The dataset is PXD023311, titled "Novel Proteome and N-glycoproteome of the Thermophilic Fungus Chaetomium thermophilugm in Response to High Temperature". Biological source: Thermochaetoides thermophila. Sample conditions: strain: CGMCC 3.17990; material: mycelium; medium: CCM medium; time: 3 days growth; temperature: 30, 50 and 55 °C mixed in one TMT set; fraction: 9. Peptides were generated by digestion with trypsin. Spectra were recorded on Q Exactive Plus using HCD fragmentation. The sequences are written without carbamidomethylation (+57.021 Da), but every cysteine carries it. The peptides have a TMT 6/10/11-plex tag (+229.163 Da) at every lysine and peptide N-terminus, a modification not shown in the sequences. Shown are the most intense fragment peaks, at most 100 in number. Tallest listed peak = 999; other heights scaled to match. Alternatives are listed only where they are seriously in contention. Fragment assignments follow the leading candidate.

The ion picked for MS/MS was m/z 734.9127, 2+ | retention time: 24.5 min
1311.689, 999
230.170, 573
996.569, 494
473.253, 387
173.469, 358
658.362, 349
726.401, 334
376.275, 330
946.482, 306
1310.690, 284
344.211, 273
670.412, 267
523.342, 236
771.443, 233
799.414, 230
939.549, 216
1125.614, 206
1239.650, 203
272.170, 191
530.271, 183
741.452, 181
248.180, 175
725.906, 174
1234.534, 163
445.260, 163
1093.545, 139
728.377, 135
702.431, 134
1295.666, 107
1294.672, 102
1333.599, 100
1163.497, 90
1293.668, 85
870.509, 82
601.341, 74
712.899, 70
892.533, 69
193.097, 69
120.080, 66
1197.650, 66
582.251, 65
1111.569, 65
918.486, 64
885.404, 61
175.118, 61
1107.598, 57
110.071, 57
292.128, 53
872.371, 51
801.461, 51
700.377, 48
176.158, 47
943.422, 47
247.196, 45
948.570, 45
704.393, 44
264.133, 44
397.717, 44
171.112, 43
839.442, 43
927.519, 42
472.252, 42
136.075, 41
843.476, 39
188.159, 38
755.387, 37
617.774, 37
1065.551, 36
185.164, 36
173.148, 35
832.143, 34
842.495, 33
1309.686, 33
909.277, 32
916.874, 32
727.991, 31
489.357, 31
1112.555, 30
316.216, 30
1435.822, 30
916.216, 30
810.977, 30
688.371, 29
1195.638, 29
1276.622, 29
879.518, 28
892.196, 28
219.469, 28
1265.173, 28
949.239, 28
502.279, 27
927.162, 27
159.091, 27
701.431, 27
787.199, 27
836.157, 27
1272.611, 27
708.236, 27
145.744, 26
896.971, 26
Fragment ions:
| m/z | ion |
|---|---|
| 376.275 | y1 |
| 523.342 | y2 |
| 670.412 | y3 |
| 741.452 | y4 |
| 842.495 | y5 |
| 939.549 | y6 |
| 996.569 | y7 |
| 1125.614 | y8 |
| 344.211 | b1 |
| 473.253 | b2 |
| 530.271 | b3 |
| 728.377 | b5 |
| 799.414 | b6 |
| 946.482 | b7 |
| 1093.545 | b8 |
| 1107.598 | y8-H2O |
| 316.216 | a1 |
| 445.260 | a2 |
| 502.279 | a3 |
| 700.377 | a5 |
| 918.486 | a7 |
| 1065.551 | a8 |
| 725.906 | prec-H2O²⁺ |
| 726.401 | prec-NH3²⁺ |
| 120.080 | F immonium |
| 230.170 | cleaved tag |
Sequences that fit:
1. NEGPTAFFK 0.99
PTMs: only the fixed ones; Monoisotopic mass: 1467.8128 Da; Precursor mass error: -1.3 ppm; Intensity explained: 46%; Protein: Mitochondrial carrier protein (CTHT_0007260, G0RYM9); Protein's organism: Chaetomium thermophilum; Order not shown by the fragments: none